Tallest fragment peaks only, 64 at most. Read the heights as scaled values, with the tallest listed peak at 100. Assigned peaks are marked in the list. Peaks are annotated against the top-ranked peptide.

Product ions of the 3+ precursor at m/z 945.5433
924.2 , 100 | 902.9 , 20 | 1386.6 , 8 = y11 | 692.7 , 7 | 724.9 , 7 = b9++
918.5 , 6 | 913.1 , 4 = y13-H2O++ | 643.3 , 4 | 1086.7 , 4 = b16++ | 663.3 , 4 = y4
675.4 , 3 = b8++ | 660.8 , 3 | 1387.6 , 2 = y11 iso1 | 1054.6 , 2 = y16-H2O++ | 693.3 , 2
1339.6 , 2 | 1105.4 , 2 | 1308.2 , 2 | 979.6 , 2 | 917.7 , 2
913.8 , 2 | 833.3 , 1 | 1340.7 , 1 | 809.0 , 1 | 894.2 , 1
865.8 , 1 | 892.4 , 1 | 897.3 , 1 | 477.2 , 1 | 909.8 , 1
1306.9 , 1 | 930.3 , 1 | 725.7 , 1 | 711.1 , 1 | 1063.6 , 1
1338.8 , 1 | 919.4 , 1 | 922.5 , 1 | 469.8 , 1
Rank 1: [+229.1629]-M[+15.9949]M[+15.9949]ANGILK[+229.1629]VPAINVNDSVTK[+229.1629] [strong, 90%]
Modified residues: a TMT 6/10/11-plex tag on the N-terminus, oxidation on M1, oxidation on M2, a TMT 6/10/11-plex tag on K8 and a TMT 6/10/11-plex tag on K20; Elemental formula: C115[13C]12H219N28[15N]3O36S2; Theoretical neutral mass: 2833.6014 Da; Error: +2.3 ppm; Share of listed intensity explained: 17%; Cleavages seen: 3 of 19; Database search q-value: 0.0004; Species: Homo sapiens

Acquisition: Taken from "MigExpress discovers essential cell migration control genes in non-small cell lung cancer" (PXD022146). The origin of the sample is Homo sapiens. Sample details: material: cultured cells (cell lysate); medium: RPMI with 10% FBS. Protein digestion was performed with trypsin. The spectra come from Orbitrap Fusion Lumos, and fragmentation was by CID. The fragment scans are low resolution (about ±0.5 m/z).